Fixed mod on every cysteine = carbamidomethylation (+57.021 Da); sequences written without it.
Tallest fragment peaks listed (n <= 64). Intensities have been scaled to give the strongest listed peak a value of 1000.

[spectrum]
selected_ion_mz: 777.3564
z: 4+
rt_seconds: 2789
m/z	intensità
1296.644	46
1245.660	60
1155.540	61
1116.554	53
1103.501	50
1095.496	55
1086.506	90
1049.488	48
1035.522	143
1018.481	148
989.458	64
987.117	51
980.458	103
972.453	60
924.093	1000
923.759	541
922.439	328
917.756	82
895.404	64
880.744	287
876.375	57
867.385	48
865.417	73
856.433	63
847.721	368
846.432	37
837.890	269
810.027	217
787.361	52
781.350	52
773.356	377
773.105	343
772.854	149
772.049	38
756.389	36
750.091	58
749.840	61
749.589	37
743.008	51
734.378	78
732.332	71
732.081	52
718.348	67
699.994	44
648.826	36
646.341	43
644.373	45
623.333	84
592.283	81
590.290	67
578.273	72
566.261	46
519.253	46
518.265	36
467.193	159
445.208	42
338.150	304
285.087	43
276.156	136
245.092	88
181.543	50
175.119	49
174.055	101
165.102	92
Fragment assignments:
  175.119 y1
  338.150 b2
  467.193 b3
  566.261 b4
  578.273 y10^2+
  644.373 y5
  772.854 prec-18^4+
  773.105 prec-17^4+
  773.356 prec-17^4+ 13C
  810.027 y22^3+
  837.890 y15^2+
  846.432 y7
  847.721 y23^3+
  880.744 y24^3+
  895.404 y16^2+
  923.759 y25^3+
  924.093 y25^3+ 13C
  980.458 y18^2+
  987.117 y26^3+
  1018.481 y9
  1155.540 y10
Best match: FW[Trp->Kynurenin]EVISDEHGIDPTGTYHGDSDLQLDR
Conf.: very likely, 90%
Monoisotopic mass: 3105.3952 Da; Error: +0.4 ppm; Taxon: Homo sapiens; Measured neutral mass: 3105.396 Da; Residues whose order the peaks leave open: S6-H9, G10-I11, P13-Y17, G19-D20, S21-D22, L23-D26

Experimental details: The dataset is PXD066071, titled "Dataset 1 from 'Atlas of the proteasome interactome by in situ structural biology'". The sample originates from Homo sapiens. Experimental condition: treatment: in situ SDA crosslinking with UV; fraction: SEC fraction 7. Protease used: trypsin. The instrument was Orbitrap Eclipse.